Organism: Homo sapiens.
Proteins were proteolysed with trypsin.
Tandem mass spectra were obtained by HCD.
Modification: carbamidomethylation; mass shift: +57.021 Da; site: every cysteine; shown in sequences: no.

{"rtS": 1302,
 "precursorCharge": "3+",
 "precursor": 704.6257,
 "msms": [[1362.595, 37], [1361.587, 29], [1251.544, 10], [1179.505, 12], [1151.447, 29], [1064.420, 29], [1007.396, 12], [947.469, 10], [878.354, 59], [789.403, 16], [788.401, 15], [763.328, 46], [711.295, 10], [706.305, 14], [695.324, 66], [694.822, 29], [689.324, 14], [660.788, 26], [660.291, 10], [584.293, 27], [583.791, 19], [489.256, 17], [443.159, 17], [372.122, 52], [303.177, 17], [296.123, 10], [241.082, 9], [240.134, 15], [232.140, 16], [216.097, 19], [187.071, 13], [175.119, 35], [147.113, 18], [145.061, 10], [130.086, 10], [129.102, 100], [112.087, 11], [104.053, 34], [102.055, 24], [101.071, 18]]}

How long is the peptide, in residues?
The peptide has 19 residues.

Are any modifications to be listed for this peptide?
No modifications to list.

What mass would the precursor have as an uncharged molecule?
(m/z − 1.00728) × 3 = 2110.855 Da.

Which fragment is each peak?
101.071 a1, 102.055 E immonium, 112.087 R-NH3 immonium, 175.119 y1, 240.134 b2-NH3, 303.177 y2, 489.256 y3, 706.305 y5, 763.328 y6, 878.354 y7, 1007.396 y8, 1064.420 y9, 1151.447 y10

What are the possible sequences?
QKDGTDTSQSGEDGGCWQR, 99%

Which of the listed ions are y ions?
y1, y2, y3, y5, y6, y7, y8, y9 and y10.

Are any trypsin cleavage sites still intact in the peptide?
The sequence shows 1: after K2.

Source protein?
Bromodomain-containing protein 7 (BRD7, Q9NPI1), residues 256 to 274.